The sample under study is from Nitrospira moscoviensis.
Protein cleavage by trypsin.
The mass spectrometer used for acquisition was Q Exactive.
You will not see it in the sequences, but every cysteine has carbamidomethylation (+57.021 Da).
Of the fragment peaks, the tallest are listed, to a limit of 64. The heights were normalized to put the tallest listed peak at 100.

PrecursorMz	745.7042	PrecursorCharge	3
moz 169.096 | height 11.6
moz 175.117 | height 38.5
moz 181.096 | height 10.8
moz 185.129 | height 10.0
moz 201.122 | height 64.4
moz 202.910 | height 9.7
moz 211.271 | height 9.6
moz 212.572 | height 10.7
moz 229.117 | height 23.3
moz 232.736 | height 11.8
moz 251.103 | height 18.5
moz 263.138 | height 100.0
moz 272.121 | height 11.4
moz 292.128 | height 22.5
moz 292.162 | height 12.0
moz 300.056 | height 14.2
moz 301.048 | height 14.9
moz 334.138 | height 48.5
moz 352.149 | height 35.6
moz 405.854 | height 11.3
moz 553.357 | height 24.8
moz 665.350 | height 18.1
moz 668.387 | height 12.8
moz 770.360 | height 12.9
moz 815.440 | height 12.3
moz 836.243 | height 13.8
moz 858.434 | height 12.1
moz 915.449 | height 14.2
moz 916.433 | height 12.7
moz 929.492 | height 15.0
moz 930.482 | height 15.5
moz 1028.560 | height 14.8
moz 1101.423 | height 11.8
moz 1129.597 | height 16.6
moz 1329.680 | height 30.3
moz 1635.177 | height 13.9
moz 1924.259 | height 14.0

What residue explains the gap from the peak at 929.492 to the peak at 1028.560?
Taking the difference yields 99.068, in agreement with valine (V), residue mass 99.068.

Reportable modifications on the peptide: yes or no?
No, there is none to report.

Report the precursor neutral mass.
From (m/z − 1.00728) × 3 we get 2234.091 Da.

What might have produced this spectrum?
DLYQTDGIAETVNFDHIKR, 99%

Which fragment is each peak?
y1 at 175.117 | a2 at 201.122 | b2 at 229.117 | y4 at 553.357 | y11 2+ at 665.350 | y5 at 668.387 | y6 at 815.440 | y15 2+ at 858.434 | y7 at 929.492 | y8 at 1028.560 | y9 at 1129.597 | y11 at 1329.680